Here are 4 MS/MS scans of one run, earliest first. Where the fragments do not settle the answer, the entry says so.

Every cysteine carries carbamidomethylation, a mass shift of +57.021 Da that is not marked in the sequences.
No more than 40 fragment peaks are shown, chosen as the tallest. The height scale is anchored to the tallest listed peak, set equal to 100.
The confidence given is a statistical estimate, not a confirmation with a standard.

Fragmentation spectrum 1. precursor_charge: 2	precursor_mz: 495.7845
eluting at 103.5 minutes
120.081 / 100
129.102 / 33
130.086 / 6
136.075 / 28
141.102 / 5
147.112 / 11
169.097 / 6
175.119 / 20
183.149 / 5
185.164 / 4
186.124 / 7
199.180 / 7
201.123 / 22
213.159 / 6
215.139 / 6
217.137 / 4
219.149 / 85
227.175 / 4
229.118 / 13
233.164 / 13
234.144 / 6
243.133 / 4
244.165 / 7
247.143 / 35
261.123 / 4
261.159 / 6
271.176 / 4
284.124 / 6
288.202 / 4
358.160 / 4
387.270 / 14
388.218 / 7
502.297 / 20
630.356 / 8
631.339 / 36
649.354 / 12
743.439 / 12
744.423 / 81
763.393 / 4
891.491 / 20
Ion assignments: y1 +K 147.112, y3 +GG 261.159, y1-H2O 129.102, y1-NH3 130.086, y2-H2O 186.124, imm. F 120.081
Possible sequences:
1. [+42.0106]-GFLEKLGGK	tentative

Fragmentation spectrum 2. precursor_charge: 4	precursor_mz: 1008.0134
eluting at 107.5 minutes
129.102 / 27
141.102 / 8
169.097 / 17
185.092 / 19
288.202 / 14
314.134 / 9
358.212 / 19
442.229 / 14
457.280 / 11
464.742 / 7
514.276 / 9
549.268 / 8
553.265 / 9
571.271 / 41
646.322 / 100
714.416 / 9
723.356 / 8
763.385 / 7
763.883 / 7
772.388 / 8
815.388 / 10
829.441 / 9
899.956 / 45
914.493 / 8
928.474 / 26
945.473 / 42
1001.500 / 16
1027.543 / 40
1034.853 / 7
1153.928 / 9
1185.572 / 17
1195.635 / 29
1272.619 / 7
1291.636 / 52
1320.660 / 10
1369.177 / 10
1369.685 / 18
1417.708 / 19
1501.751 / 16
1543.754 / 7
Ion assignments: y2 +LR 288.202, y10(2+) 549.268, y12 +PP 1291.636, y12(2+) 646.322, y27(2+) 1320.660, y28(2+) +P 1369.177, y29(2+) +P 1417.708, y29(3+) 945.473, y31(2+) +PA 1501.751, y31(3+) 1001.500, b2 +[+42.0106]-AA 185.092, b3 +E 314.134, b4 +K 442.229, b5 +E 571.271, b7 +PF 815.388, b8 +L 928.474, b8(2+) 464.742, b9 +V 1027.543, b9(2+) 514.276, b11 +PA 1195.635, b5-H2O 553.265, int. PA-CO 141.102, int. PA 169.097, int. PFL 358.212, int. PFLV 457.280, y28(2+) iso1 1369.685
Possible sequences:
1. [+42.0106]-AAEKEPFLVPAPPPPLKDESGGGGGPTVPPHQEAASGELR	fairly confident

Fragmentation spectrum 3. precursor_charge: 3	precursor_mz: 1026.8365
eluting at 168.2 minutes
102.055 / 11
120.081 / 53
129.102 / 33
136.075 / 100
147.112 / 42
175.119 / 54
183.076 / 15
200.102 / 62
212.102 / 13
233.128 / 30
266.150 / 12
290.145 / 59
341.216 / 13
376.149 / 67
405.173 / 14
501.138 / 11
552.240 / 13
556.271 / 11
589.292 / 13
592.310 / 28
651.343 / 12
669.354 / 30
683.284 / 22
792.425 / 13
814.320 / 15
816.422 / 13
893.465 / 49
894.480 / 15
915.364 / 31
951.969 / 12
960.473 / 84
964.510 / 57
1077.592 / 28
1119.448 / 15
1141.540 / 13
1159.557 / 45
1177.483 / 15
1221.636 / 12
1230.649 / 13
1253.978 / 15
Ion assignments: y1 +K 147.112, y5 592.310, y7 +SI 792.425, y8 +T 893.465, y9 +A 964.510, y10 +L 1077.592, y12 +GS 1221.636, y20(2+) 960.473, b7 556.271, b8 +L 669.354, b9 +F 816.422, b12 +DDL 1159.557, y1-H2O 129.102, b8-H2O 651.343, b12-H2O 1141.540, int. GGP 212.102, int. PPA 266.150, imm. F 120.081
Possible sequences:
1. SGSGGPLLFDDLPPASSGDSGSLATSISQMVK	fairly confident

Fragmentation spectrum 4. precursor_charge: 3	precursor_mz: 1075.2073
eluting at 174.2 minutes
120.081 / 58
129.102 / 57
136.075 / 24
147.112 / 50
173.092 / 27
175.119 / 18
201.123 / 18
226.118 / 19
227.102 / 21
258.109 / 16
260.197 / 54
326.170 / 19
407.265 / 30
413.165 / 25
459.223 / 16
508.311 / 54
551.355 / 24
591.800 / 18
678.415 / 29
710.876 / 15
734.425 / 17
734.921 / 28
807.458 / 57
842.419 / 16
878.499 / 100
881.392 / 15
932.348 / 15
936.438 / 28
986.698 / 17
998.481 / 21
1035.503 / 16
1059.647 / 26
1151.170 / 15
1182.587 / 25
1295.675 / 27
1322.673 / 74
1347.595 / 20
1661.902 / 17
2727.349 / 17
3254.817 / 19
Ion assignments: y1 +K 147.112, y2 +I 260.197, y3 +F 407.265, y4 +T 508.311, y6 +GI 678.415, y7 +E 807.458, y8 +A 878.499, y12 1322.673, b10 998.481, b12 +LA 1182.587, b12(2+) 591.800, b13 +L 1295.675, y1-H2O 129.102, b9-H2O 881.392, a2 173.092, int. TV 201.123, int. EP 227.102, int. AEG 258.109, int. PEAD 413.165, imm. F 120.081
Possible sequences:
1. AEPEADKGTVLALTENNFDDTIAEGITFIK as its M+1 isotope	fairly confident

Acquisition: Sample from Homo sapiens. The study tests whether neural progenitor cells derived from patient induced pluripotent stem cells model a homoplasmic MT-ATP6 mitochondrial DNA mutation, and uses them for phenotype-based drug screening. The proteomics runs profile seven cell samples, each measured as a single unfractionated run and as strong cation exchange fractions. Experimental condition: method: strong cation exchange fractionation; extract: strong cation exchange peptide fraction; fraction: SCX fraction 4. The fragments were produced by HCD.